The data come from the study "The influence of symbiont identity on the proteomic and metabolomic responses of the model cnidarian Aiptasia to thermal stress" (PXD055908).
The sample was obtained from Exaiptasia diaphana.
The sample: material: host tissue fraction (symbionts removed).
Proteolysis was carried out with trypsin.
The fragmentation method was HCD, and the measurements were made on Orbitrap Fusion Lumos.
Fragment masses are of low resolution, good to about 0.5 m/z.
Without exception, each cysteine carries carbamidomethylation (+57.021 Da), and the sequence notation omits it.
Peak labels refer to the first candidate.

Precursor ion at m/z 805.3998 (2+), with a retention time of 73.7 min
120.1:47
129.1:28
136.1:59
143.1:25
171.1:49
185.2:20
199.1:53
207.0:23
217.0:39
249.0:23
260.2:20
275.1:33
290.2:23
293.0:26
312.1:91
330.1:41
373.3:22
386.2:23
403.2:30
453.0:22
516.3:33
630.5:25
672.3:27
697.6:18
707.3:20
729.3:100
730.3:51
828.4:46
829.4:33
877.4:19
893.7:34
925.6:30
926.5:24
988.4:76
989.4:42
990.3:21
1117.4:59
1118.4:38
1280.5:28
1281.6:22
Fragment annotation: y8 at 729.3; b3-H2O at 312.1; y10 at 988.4; immonium Y at 136.1; y11 at 1117.4; b2-H2O at 199.1; y8 isotope at 730.3; y9 at 828.4; y10 isotope at 989.4; b3 at 330.1; b2 at 217.0; y11 isotope at 1118.4; y3 at 275.1; y5 at 516.3; y4 at 403.2; y1-H2O at 129.1; y12 at 1280.5; y7 at 672.3; y4-NH3 at 386.2; y12 isotope at 1281.6; y13++ at 697.6
ID: DTLYECVGGVLQGAK (99%)
PTMs: only the fixed ones; Calculated monoisotopic mass: 1608.7818 Da; Explained intensity: 65%; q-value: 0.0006; Protein: Ribosomal protein (A0A913XEK2); Species: Exaiptasia diaphana; Precursor neutral mass: 1608.785 Da